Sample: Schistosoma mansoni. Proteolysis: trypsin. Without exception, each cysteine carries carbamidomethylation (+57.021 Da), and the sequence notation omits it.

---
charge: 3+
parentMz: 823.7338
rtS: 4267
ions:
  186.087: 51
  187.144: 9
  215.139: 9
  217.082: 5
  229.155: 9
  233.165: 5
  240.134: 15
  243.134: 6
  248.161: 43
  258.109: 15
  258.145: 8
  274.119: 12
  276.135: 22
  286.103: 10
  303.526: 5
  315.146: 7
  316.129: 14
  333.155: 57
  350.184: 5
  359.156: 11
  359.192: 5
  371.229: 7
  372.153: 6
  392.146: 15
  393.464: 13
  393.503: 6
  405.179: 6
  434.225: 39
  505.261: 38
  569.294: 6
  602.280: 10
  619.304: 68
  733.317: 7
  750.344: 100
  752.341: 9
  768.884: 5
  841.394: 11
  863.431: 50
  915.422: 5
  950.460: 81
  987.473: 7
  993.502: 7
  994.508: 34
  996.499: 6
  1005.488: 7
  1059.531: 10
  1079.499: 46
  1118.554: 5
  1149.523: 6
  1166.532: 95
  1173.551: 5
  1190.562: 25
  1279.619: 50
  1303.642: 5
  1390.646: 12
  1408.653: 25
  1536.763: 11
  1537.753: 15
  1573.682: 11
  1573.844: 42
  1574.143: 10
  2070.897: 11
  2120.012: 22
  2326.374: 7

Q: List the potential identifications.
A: NAFQETLEKELSESLMNAGETK (secure)

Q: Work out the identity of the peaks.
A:
mz,ion
750.34,y7
1166.53,y11
950.46,y9
619.30,y6
333.16,b3
186.09,b2
1279.62,y12
863.43,y8
1079.50,y10
248.16,y2
434.23,y4
505.26,y5
1408.65,y13
1190.56,b10
276.14,internal-FQ
2120.01,y19-NH3
1537.75,y14 iso1
258.11,internal-QE
240.13,internal-EK-H2O
316.13,b3-NH3
1390.65,y13-H2O
359.16,internal-QET
1536.76,y14
602.28,y6-NH3
187.14,internal-TL-CO
215.14,internal-TL
258.15,internal-EK
733.32,y7-NH3
371.23,internal-LEK
315.15,b3-H2O
405.18,internal-FQE
372.15,internal-NAGE
243.13,internal-LE
217.08,internal-SE
768.88,y14++
1303.64,b11
359.19,y3-H2O
915.42,b8-H2O
1173.55,b10-NH3

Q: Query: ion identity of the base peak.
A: m/z 750.344 is due to y7, that is, the last 7 residues (MNAGETK), charge 1+.

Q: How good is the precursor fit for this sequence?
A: Calc. m/z 823.7320, error +2.2 ppm.

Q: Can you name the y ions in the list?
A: y2, y4, y5, y6, y7, y8, y9, y10, y11, y12, y13 and y14.